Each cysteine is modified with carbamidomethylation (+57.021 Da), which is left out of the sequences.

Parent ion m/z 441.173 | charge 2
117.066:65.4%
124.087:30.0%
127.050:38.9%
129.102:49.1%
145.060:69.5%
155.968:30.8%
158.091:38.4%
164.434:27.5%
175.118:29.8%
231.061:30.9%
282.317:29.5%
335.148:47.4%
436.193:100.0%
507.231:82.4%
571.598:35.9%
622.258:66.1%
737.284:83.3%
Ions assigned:
175.118  y1 +R
335.148  y2 +C
436.193  y3 +T
507.231  y4 +A
622.258  y5 +D
737.284  y6 +D
145.060  b2 +GS
158.091  y1-NH3
127.050  b2-H2O
117.066  a2
231.061  internal-DD
Call: GSDDATCR (confidence 99%)
Mods: only the fixed ones
Formula: C31H52N12O16S
Theoretical neutral mass: 880.3345 Da
Cleavages seen: 6 of 7
Measured neutral mass: 880.331 Da
Cleavage: one end was not made by the enzyme
Stretches of unproven order: G1-S2

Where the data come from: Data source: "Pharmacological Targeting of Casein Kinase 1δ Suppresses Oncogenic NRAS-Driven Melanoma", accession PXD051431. Sample source (organism): Homo sapiens. Recorded for this sample: material: cells; treatment: bait: FLAG-S-USP46; extract: tandem affinity purification (anti-FLAG then S-protein). Proteins were proteolysed with trypsin. Spectra were acquired by HCD fragmentation; the instrument was Q Exactive.